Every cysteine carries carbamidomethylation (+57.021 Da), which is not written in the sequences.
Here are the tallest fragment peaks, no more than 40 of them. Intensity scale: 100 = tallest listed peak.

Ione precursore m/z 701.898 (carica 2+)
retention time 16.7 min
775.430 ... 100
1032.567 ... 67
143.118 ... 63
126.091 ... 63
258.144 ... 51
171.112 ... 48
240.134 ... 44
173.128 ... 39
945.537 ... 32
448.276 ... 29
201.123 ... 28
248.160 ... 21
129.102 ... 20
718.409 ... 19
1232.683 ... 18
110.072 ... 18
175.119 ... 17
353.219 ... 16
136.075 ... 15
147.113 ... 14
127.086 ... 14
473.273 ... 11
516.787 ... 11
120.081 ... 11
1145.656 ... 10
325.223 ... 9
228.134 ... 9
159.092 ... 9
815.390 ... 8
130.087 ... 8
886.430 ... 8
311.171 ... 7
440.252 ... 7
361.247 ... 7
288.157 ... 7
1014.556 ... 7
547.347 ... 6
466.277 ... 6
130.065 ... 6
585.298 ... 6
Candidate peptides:
1) AVSLSK[Acetyl]GGNVSLTK: 99%
Modified residues: acetylation on K6
Calculated monoisotopic mass: 1401.7827 Da
Cleavages seen: 11 of 13
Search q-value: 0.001
Source protein: Tellurium resistance protein (SCO4277, Q9KXW4)
Precursor neutral mass: 1401.781 Da
Residues whose order the peaks leave open: A1-V2, G8-N9
Peak assignments: {"775.430": "y8", "1032.567": "y10", "143.118": "a2", "126.091": "imm K(ac)-NH3", "258.144": "b3", "171.112": "b2", "240.134": "b3-H2O", "173.128": "int SL-CO", "945.537": "y9", "448.276": "y4", "201.123": "int SL", "248.160": "y2", "129.102": "y1-H2O", "718.409": "y7", "1232.683": "y12", "353.219": "b4-H2O", "147.113": "y1", "473.273": "y9++", "516.787": "y10++", "1145.656": "y11", "228.134": "int K[Acetyl]G", "130.087": "y1-NH3", "440.252": "b5-H2O", "361.247": "y3", "288.157": "int SLS", "1014.556": "y10-H2O", "547.347": "y5"}

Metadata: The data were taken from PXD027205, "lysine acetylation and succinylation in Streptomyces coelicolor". The origin of the sample is Streptomyces coelicolor. Recorded for this sample: strain: M145; material: mycelium cells; medium: TSB with 50 mM glucose; time: log phase, 2 days. Protease: trypsin. Data were collected with HCD fragmentation on Q Exactive HF-X.